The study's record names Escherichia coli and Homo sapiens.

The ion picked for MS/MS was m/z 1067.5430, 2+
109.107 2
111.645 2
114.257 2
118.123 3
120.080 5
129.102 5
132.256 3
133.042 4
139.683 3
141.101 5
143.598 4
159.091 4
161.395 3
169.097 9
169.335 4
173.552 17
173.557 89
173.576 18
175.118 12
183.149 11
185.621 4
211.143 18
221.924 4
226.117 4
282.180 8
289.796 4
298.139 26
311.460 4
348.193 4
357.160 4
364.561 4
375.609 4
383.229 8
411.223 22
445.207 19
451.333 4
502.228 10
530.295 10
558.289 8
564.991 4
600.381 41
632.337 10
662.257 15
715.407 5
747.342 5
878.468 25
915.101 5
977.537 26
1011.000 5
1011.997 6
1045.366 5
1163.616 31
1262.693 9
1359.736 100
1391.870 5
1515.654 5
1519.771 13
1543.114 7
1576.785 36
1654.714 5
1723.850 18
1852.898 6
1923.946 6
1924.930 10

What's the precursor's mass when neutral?
Subtract 1.00728 from the m/z and multiply the result by 2: 2133.071 Da.

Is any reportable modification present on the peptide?
Yes, this peptide carries carbamidomethylation on C7.

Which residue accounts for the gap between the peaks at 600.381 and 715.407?
The match is aspartate (D): gap 115.026, residue mass 115.027.

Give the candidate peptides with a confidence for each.
LPAEFGC[Carbamidomethyl]PVWVYDAQIIR (secure, 99%)

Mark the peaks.
y1 at 175.118, y5 at 600.381, y6 at 715.407, y7 at 878.468, y8 at 977.537, y9 at 1163.616, y10 at 1262.693, y11 at 1359.736, y12 at 1519.771, y13 at 1576.785, y14 at 1723.850, y15 at 1852.898, y16 at 1923.946, y17 2+ at 1011.000, b2 at 211.143, b3 at 282.180, b4 at 411.223, b5 at 558.289, a2 at 183.149, a4 at 383.229, a5 at 530.295, int. PA-CO at 141.101, int. PA at 169.097, int. PAE at 298.139, int. C[Carbamidomethyl]PV at 357.160, int. PAEF at 445.207, int. PAEFG at 502.228, int. PAEFGC[Carbamidomethyl] at 662.257, immonium F at 120.080, immonium C(cam) at 133.042, immonium W at 159.091, y16 M+1 at 1924.930

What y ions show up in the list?
y1, y5, y6, y7, y8, y9, y10, y11, y12, y13, y14, y15, y16 and y17.

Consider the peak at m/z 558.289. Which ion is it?
The identity of the m/z 558.289 peak is b5: the first 5 residues (LPAEF), charge 1+.

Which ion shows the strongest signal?
Identity of m/z 1359.736: y11 - the last 11 residues (PVWVYDAQIIR), charge 1+.

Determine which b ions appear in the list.
b2, b3, b4 and b5.